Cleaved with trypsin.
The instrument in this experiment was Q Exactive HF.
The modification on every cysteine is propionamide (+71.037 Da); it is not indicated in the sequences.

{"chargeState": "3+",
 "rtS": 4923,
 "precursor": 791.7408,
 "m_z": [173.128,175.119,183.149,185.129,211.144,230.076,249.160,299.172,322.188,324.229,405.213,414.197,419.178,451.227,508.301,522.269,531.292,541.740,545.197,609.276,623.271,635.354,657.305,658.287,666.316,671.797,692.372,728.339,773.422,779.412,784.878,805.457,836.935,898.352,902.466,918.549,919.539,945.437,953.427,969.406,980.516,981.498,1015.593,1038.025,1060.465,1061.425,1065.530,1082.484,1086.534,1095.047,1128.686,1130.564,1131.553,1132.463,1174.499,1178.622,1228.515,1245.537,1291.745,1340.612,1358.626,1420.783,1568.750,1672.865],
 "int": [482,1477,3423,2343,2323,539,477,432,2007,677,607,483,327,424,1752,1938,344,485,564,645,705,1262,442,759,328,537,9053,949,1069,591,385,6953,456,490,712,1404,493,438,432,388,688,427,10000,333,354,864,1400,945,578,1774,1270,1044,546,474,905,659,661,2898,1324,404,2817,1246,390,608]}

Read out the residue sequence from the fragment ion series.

For precursor m/z 791.7408 and charge 3+: neutral mass 2372.201 Da.

Take water plus a proton (19.018) as the start and read the y series from the C-terminus:
y1 175.119: +156.101 = R
y2 322.188: +147.069 = F
y3 451.227: +129.039 = E
y4 522.269: +71.042 = A
y5 635.354: +113.085 = L/I
y6 692.372: +57.018 = G
y7 805.457: +113.085 = L/I
y8 918.549: +113.092 = L/I
y9 1015.593: +97.044 = P
y10 1128.686: +113.093 = L/I
y11 1291.745: +163.059 = Y
y12 1420.783: +129.038 = E
y14 1672.865: +252.082 = maybe D + H; order not shown
Remainder from the last y ion to MH+: 700.34 = a stretch that the mass alone does not identify

b ions in order from the N-terminus, measured from a proton (1.007):
b2 185.129: +184.122 = maybe A + L/I; order not shown
b3 299.172: +114.043 = N
b4 414.197: +115.025 = D
b? 953.427: +539.230 = a stretch that the mass alone does not identify
b? 1082.484: +129.057 = E
b? 1245.537: +163.053 = Y
b? 1358.626: +113.089 = L/I
b? 1568.750: +210.124 = maybe L/I + P; order not shown

The complement of y 1672.865 lies 287.15 from b 414.197: maybe M + R; order not shown

Sequence with mass gaps: [gap 184.122]ND[gap 287.15][gap 252.082]EYLPLLGLAEFR. Mass does not tell L from I, so L stands for either.

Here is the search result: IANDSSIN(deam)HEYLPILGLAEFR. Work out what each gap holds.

IA weighs 184.121, for the gap of 184.122.
SSI weighs 287.148, for the gap of 287.15.
N(deam)H weighs 252.086, for the gap of 252.082.
Its calculated mass is 2372.201 Da, and the precursor gives 2372.201.

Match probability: 0.98
Assigned peaks: 1015.593 (y9), 692.372 (y6), 805.457 (y7), 183.149 (internal LP-CO), 1245.537 (b11), 1358.626 (b12), 185.129 (b2), 211.144 (internal LP), 322.188 (y2), 522.269 (y4), 1095.047 (y19++), 508.301 (y9++), 175.119 (y1), 918.549 (y8), 1291.745 (y11), 1128.686 (y10), 635.354 (y5), 1420.783 (y12), 1130.564 (y20++), 728.339 (b13++), 1082.484 (b10), 623.271 (b11++), 980.516 (y17++), 324.229 (internal LPI), 1228.515 (b11-NH3), 1672.865 (y14), 1086.534 (y19-NH3++), 545.197 (internal N(deam)HEY), 230.076 (internal ND), 541.740 (b10++), 414.197 (b4), 836.935 (y14++), 953.427 (b9), 299.172 (b3), 451.227 (y3), 1340.612 (b12-H2O), 1568.750 (b14), 784.878 (b14++), 1038.025 (y18++)